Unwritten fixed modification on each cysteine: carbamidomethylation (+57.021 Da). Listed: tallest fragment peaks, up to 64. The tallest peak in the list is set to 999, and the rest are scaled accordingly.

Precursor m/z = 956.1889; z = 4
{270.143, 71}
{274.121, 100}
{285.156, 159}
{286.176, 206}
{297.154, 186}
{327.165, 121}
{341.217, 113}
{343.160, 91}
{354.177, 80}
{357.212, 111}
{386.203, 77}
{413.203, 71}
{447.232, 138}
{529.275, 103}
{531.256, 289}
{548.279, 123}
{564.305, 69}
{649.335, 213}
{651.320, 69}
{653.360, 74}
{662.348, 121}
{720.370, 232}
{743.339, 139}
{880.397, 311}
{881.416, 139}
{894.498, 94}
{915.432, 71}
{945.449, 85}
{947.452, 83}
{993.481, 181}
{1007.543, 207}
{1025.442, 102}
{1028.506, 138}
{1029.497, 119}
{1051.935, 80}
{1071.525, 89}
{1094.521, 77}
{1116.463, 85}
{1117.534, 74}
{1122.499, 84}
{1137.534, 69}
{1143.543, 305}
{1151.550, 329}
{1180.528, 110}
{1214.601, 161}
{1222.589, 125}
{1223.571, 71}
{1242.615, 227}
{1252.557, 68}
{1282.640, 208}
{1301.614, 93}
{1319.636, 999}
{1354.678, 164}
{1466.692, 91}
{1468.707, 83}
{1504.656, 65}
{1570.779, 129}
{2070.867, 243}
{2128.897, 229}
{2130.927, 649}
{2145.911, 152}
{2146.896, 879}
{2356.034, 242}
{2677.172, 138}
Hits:
- LATPAQFSETVSAVCLPTVDDDFPAGTLCATTGWGK with a calcium ion in place of two protons (+37.947 Da); the site is not settled 40%
- another sequence or form 60%
Identified fragments: 270.143 internal-ATP, 274.121 internal-CL, 286.176 b3, 297.154 internal-PAQ, 327.165 internal-PAGT, 357.212 internal-VSAV, 447.232 y4, 531.256 y5-NH3, 548.279 y5, 564.305 b6-H2O, 649.335 y6, 651.320 y13-H2O 2+, 720.370 y7, 880.397 y8, 945.449 b9, 993.481 y9, 1025.442 y19 2+, 1028.506 b10-H2O, 1029.497 b10-NH3, 1094.521 y10, 1151.550 y11, 1214.601 b12-H2O, 1222.589 y12, 1301.614 y13-H2O, 1319.636 y13, 1466.692 y14, 2128.897 y20-H2O, 2146.896 y20, 2356.034 b22, 2677.172 y25

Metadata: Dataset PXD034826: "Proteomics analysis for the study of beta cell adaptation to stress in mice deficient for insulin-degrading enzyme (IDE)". Sample species: Mus musculus. Conditions of this sample: strain: NOD; material: pancreatic islets. Digestion was done with trypsin. Measured on timsTOF. The peak lists were processed by MaxQuant, which moves fragments of known charge to their 1+ m/z.